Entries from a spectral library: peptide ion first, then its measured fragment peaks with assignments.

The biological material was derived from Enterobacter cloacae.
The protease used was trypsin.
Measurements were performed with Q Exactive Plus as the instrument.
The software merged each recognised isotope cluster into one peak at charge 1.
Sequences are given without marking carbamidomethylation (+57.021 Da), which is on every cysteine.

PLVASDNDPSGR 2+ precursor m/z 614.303
86.097   37 = Imm-L/I
101.072   7
110.072   19
127.088   8
129.103   21
136.076   10
143.119   7
147.114   11
173.130   12
175.120   17 = y1
183.150   59 = a2
185.166   5
187.107   4
199.182   8
201.124   13
211.145   68 = b2
213.088   7 = int(DP)
228.100   6
258.146   7 = int(VAS)
310.214   14 = b3
311.135   5
355.236   11
357.068   16
371.234   5
381.249   9 = b4
388.256   7
416.225   64 = y4
446.127   5
468.179   5
525.306   5
611.313   7
702.358   21
847.362   23 = y8
918.394   51 = y9
972.508   5
1000.464   6
1017.465   28 = y10
1018.455   6
1130.533   5 = y11
1226.637   100
Probability: 0.99

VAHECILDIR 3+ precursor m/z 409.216
86.097   100 = Imm-L/I
101.060   4
102.056   10 = Imm-E
110.072   25 = Imm-H
120.081   96
129.103   9
136.076   4
147.113   4
155.082   15
173.092   4
175.119   26 = y1
183.077   6
185.165   5
191.118   4
199.181   10
201.124   7 = int(LD-CO)
209.104   19 = int(AH)
229.118   6 = int(LD)
245.643   4
267.149   6
288.204   76 = y2
308.172   7 = b3
361.185   11
403.232   29 = y3
437.214   8 = b4
490.278   19
506.236   5
516.315   22 = y4
524.246   28
569.248   12 = a5
587.331   37
589.284   19
597.246   26 = b5
661.306   58
682.336   16 = a6
702.372   13
710.335   7 = b6
732.344   31
879.415   19
1026.481   4
Probability: 0.99

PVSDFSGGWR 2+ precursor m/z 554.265
84.045   7
84.082   19
86.097   63
87.056   4
88.040   3 = Imm-D
101.072   4
102.055   4
104.053   3
110.072   22
112.087   3 = Imm-R-NH3
115.087   3
120.081   15 = Imm-F
127.087   11
129.103   20
130.087   4
136.076   15
143.118   7
147.113   8
157.134   5
159.077   3
159.092   4 = Imm-W
169.134   84 = a2
171.113   6
173.129   4
175.119   18 = y1
185.165   4
187.145   5
197.129   27 = b2
200.104   3
201.125   3
213.160   3
215.141   4
284.162   4 = b3
399.190   3 = b4
545.258   4 = precursor-H2O++
562.275   9 = y5
709.344   24 = y6
824.370   12 = y7
911.401   100 = y8
1010.470   24 = y9
Probability: 0.99